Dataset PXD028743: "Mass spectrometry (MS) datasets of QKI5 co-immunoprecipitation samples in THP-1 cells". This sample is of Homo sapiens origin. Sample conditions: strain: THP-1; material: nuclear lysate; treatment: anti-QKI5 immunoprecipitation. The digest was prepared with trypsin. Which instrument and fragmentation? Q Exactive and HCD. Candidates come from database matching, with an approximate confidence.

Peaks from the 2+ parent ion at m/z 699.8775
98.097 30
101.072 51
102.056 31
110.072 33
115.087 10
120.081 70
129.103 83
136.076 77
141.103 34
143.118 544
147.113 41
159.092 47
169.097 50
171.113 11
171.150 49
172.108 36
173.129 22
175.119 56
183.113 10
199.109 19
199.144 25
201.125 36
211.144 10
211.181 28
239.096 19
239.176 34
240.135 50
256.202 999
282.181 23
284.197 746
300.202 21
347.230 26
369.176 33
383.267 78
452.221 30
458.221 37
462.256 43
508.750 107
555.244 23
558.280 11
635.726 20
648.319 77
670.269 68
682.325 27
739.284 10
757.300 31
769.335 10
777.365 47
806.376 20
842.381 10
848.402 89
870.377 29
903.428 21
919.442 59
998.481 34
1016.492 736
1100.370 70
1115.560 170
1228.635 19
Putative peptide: [+57.0215]-LLVPAAEGEDSLK, 80%
Fragment ions:
102.06,imm. E
129.10,y(1)-H2O
141.10,int(PA-CO)
143.12,a(1)
147.11,y(1)
169.10,int(PA)
171.11,b(1)
173.13,int(SL-CO)
183.11,int(SL-H2O)
201.13,int(SL)
240.14,int(PAA)
256.20,a(2)
284.20,b(2)
347.23,y(3)
369.18,int(PAAE)
383.27,b(3)
462.26,y(4)
508.75,y(10)++
555.24,int(PAAEGE)
558.28,y(11)++
648.32,y(6)
777.37,y(7)
848.40,y(8)
919.44,y(9)
998.48,y(10)-H2O
1016.49,y(10)
1115.56,y(11)
1228.64,y(12)